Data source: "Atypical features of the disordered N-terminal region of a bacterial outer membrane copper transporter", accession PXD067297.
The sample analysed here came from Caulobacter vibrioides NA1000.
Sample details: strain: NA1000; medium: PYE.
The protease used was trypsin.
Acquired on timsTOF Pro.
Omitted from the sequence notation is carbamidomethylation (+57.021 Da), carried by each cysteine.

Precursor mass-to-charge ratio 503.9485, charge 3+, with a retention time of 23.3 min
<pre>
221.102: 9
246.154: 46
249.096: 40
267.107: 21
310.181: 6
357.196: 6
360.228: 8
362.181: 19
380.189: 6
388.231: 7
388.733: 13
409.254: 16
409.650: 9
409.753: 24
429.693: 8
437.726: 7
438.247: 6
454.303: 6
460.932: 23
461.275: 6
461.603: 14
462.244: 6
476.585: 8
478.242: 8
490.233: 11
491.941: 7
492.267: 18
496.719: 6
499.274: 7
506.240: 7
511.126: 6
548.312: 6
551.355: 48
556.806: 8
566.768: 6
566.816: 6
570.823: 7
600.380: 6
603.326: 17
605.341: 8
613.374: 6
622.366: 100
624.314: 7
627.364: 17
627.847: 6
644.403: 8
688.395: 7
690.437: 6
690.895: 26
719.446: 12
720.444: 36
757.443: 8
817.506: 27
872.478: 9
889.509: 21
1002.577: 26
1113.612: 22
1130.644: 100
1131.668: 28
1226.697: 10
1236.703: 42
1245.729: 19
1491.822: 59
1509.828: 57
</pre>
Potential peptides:
1) EHLQLNRPIYAR, 99%
Modified residues: none; Calculated monoisotopic mass: 1508.8212 Da; Mass error: +1.6 ppm; Matched intensity: 50%; Bonds covered: 8 of 11; Source protein: Methionine adenosyltransferase (metK, A0A0H3C5U2); Order taken from the database: P8-Y10, A11-R12
Assigned peaks:
<pre>
221.102: 9 ?
246.154: 46 y2
249.096: 40 b2-H2O
267.107: 21 b2
310.181: 6 y5++
357.196: 6 ?
360.228: 8 ?
362.181: 19 b3-H2O
380.189: 6 b3
388.231: 7 y6++
388.733: 13 ?
409.254: 16 ?
409.650: 9 ?
409.753: 24 ?
429.693: 8 ?
437.726: 7 b7-NH3++
438.247: 6 ?
454.303: 6 ?
460.932: 23 y11+++
461.275: 6 ?
461.603: 14 ?
462.244: 6 ?
476.585: 8 ?
478.242: 8 ?
490.233: 11 b4-H2O
491.941: 7 ?
492.267: 18 ?
496.719: 6 ?
499.274: 7 ?
506.240: 7 ?
511.126: 6 ?
548.312: 6 ?
551.355: 48 ?
556.806: 8 ?
566.768: 6 ?
566.816: 6 ?
570.823: 7 ?
600.380: 6 ?
603.326: 17 b5-H2O
605.341: 8 ?
613.374: 6 ?
622.366: 100 y10++
624.314: 7 ?
627.364: 17 ?
627.847: 6 ?
644.403: 8 ?
688.395: 7 ?
690.437: 6 ?
690.895: 26 y11++
719.446: 12 ?
720.444: 36 ?
757.443: 8 ?
817.506: 27 ?
872.478: 9 y7-NH3
889.509: 21 y7
1002.577: 26 y8
1113.612: 22 y9-NH3
1130.644: 100 y9
1131.668: 28 ?
1226.697: 10 y10-NH3
1236.703: 42 ?
1245.729: 19 ?
1491.822: 59 ?
1509.828: 57 prec
</pre>